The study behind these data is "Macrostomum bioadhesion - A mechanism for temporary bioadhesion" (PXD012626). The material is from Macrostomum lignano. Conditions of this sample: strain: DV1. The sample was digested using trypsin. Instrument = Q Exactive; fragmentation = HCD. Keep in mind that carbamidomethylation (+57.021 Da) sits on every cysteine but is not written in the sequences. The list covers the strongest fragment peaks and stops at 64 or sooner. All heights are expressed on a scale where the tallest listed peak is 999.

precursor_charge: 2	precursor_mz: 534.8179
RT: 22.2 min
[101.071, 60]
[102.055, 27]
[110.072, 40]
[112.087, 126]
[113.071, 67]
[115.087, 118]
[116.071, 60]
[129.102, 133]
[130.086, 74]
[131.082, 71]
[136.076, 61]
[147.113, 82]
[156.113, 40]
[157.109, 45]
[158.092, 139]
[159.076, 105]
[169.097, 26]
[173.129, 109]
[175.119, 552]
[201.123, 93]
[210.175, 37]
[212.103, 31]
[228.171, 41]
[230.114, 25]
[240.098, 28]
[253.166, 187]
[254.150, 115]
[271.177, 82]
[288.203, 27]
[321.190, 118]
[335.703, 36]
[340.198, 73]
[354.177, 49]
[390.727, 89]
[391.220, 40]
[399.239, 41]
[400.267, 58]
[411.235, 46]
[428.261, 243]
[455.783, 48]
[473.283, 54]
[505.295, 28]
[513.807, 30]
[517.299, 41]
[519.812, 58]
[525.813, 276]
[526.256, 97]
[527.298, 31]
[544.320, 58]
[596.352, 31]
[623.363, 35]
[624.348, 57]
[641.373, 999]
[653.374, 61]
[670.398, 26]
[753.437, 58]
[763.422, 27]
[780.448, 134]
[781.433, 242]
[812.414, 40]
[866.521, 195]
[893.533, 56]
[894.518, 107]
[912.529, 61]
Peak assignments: 175.119 -> y1+ +R, 288.203 -> y2+ +L, 473.283 -> y4+ +GQ, 544.320 -> y5+ +A, 641.373 -> y6+ +P, 321.190 -> y6++, 399.239 -> y7++ +R, 455.783 -> y8++ +L, 159.076 -> b2+ +AS, 428.261 -> b4+ +LR, 596.352 -> b6+ +PA, 653.374 -> b7+ +G, 781.433 -> b8+ +Q, 391.220 -> b8++, 894.518 -> b9+ +L, 157.109 -> y1-H2O+, 158.092 -> y1-NH3+, 271.177 -> y2-NH3+, 527.298 -> y5-NH3+, 624.348 -> y6-NH3+, 780.448 -> y7-NH3+, 390.727 -> y7-NH3++, 893.533 -> y8-NH3+, 254.150 -> b3-H2O+, 411.235 -> b4-NH3+, 763.422 -> b8-H2O+, 131.082 -> a2+, 400.267 -> a4+, 753.437 -> a8+, 866.521 -> a9+, 525.813 -> precursor-H2O++, 169.097 -> int PA, 173.129 -> int SL-CO, 201.123 -> int SL, 354.177 -> int PAGQ, 101.071 -> Q immonium, 112.087 -> R-NH3 immonium
Interpretation: ASLRPAGQLR, probability 99%
Theoretical neutral mass: 1067.6200 Da; Explained intensity: 75%; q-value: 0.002; Termini: one end was not made by the enzyme; Order taken from the database: A1-S2